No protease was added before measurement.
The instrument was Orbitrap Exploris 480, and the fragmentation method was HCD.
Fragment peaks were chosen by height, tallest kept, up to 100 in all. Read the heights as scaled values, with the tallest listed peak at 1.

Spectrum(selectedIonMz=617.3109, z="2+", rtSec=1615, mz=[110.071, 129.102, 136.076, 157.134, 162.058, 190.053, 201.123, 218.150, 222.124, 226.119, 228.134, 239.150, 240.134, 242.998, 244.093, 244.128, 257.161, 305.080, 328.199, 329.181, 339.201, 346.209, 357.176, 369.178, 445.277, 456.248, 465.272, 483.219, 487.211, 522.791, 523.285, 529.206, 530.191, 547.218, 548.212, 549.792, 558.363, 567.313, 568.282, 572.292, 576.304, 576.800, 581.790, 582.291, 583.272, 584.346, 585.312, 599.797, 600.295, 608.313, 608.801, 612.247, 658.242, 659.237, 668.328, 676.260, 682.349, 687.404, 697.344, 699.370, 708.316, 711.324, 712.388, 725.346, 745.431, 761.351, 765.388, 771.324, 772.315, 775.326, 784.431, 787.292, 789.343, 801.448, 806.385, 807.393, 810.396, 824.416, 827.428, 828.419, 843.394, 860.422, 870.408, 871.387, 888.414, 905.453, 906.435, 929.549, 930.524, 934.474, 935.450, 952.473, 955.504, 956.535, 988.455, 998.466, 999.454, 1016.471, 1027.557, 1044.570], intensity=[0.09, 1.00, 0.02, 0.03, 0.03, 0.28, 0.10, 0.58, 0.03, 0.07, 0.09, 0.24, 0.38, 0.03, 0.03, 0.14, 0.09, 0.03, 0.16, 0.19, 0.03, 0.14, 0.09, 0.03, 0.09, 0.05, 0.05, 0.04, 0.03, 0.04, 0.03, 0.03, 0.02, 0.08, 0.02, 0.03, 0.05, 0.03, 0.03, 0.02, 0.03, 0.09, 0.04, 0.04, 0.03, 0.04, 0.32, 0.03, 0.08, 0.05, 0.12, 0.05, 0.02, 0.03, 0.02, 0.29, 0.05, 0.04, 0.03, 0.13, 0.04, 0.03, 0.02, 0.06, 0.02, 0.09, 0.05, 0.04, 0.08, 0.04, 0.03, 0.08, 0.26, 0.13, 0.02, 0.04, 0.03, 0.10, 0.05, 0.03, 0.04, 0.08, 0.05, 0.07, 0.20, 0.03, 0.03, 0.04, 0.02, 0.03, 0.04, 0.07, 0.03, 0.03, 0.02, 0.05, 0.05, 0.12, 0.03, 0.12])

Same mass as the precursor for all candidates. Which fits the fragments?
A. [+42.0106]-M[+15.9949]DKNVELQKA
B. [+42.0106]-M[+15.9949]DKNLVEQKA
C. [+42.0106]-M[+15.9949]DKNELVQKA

Answer: C
For the b and y ions, the match counts are 14 for A, 13 for B and 17 for C.

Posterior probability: 99%
Peak labels: 162.058 [a1], 190.053 [b1], 201.123 [y2-NH3], 218.150 [y2], 228.134 [internal VQ], 244.093 [internal NE], 244.128 [internal DK], 257.161 [internal QK], 305.080 [b2], 328.199 [y3-H2O], 329.181 [y3-NH3], 346.209 [y3], 357.176 [internal NEL], 369.178 [b3-CH4SO], 445.277 [y4], 456.248 [internal NELV], 465.272 [y8 2+], 483.219 [b4-CH4SO], 522.791 [y9 2+], 529.206 [b4-H2O], 530.191 [b4-NH3], 547.218 [b4], 558.363 [y5], 585.312 [precursor-CH4SO 2+], 608.801 [precursor-NH3 2+], 659.237 [b5-NH3], 676.260 [b5], 687.404 [y6], 725.346 [b6-CH4SO], 761.351 [a6], 772.315 [b6-NH3], 789.343 [b6], 801.448 [y7], 824.416 [b7-CH4SO], 860.422 [a7], 870.408 [b7-H2O], 871.387 [b7-NH3], 888.414 [b7], 929.549 [y8], 952.473 [b8-CH4SO], 998.466 [b8-H2O], 999.454 [b8-NH3], 1016.471 [b8], 1044.570 [y9]